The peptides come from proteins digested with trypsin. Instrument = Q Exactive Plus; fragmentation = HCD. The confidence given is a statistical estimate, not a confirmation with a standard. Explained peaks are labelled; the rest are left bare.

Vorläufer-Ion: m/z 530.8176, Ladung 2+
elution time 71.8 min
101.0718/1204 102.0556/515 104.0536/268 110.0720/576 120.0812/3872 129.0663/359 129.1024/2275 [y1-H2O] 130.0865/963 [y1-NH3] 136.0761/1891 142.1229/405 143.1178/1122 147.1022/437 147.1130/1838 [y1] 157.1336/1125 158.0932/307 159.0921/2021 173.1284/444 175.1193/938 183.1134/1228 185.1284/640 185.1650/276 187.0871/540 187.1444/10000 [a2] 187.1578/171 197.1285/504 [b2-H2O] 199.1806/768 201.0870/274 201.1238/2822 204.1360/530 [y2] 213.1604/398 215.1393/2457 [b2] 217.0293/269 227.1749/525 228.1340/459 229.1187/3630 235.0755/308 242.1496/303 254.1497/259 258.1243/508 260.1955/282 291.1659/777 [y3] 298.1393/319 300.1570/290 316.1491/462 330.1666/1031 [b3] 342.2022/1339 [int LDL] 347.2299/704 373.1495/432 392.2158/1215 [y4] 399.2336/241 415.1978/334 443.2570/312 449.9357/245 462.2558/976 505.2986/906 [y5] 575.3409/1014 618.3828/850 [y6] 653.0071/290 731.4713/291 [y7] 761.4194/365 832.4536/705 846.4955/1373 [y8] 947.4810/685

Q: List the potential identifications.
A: TLDLLLTSGK (secure, 99%)